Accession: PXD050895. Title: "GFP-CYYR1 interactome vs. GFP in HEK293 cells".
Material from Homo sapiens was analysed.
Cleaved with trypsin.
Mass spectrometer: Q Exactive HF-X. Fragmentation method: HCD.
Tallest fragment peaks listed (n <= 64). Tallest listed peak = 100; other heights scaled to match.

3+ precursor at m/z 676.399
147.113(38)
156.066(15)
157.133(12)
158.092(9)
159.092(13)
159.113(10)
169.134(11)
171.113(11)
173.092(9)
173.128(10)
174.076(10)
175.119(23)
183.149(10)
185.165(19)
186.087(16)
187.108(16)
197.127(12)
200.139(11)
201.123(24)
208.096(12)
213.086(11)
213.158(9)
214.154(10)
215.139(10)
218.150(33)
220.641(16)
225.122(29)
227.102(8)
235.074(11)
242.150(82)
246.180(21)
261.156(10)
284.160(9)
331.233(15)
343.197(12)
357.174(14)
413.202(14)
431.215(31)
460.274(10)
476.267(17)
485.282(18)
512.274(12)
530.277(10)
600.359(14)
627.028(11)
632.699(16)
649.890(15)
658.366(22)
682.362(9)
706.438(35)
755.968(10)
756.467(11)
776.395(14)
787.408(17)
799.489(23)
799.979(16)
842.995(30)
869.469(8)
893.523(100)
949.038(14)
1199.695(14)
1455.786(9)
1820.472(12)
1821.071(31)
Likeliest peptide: LQTSSVLVSGLRGLGVEIAK (confidence 99%)
Modified residues: none
Chemical formula: C89H159N25O28
Theoretical neutral mass: 2026.1786 Da
Matched intensity: 54%
Cleavages seen: 11 of 19
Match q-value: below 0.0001
From protein: Ubiquitin-like modifier-activating enzyme 1 (UBA1, P22314)
Residues: 70-89
Organism: Homo sapiens
Order taken from the database: L1-Q2, S9-V16
Peak assignments: 147.11 -> y1+, 159.11 -> int SV-CO, 171.11 -> int GL, 185.17 -> int VL-CO, 187.11 -> int SV, 200.14 -> y2-H2O+, 201.12 -> y2-NH3+, 213.16 -> int VL, 214.15 -> a2+, 218.15 -> y2+, 225.12 -> b2-NH3+, 242.15 -> b2+, 331.23 -> y3+, 343.20 -> b3+, 413.20 -> b4-NH3+, 460.27 -> y4+, 600.36 -> y12++, 649.89 -> y13++, 706.44 -> y14++, 755.97 -> y15++, 756.47 -> y15++ 13C, 799.49 -> y16++, 843.00 -> y17++, 893.52 -> y18++, 949.04 -> y19-NH3++, 1199.70 -> y12+